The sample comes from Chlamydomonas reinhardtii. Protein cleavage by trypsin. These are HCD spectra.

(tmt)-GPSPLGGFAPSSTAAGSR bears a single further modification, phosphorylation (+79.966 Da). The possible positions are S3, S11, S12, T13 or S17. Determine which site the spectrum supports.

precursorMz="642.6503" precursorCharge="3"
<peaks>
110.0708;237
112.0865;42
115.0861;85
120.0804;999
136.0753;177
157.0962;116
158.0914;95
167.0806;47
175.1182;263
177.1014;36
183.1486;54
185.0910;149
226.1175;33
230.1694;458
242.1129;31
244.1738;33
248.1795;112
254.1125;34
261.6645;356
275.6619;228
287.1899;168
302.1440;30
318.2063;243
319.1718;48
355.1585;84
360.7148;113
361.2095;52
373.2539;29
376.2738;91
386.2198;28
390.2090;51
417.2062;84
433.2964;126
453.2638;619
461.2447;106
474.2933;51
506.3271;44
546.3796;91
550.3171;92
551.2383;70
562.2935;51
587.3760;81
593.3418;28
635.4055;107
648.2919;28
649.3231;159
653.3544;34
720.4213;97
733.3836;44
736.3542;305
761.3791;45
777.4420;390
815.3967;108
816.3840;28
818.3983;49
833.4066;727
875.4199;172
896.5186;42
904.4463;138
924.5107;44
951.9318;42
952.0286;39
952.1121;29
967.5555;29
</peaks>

A modification at S3 accounts for y8 at 736.3542, y9 at 833.4066 and b7 at 875.4199, whereas one at S11 does not. For y8 at 736.3542, y9 at 833.4066 and b7 at 875.4199, S3 gives a match and placement on S12 gives none. y8 at 736.3542, y9 at 833.4066 and b7 at 875.4199 will fit S3 but will not fit T13. The site of modification is S3; the peptide is (tmt)-GPS(ph)PLGGFAPSSTAAGSR.

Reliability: 99%
Identified fragments:
112.0865	R-NH3 immonium
120.0804	F immonium
157.0962	PS-CO internal
158.0914	y1-NH3
167.0806	PS-H2O internal
175.1182	y1
185.0910	PS internal
230.1694	whole tag
287.1899	b1
302.1440	y3-NH3
319.1718	y3
390.2090	y4
417.2062	y9²⁺
453.2638	b3-H3PO4
461.2447	y5
550.3171	b4-H3PO4
551.2383	b3
562.2935	y6
648.2919	b4
649.3231	y7
720.4213	b6-H3PO4
733.3836	a5
736.3542	y8
761.3791	b5
777.4420	b7-H3PO4
815.3967	y9-H2O
816.3840	y9-NH3
818.3983	b6
833.4066	y9
875.4199	b7
904.4463	y10
924.5107	b8-H3PO4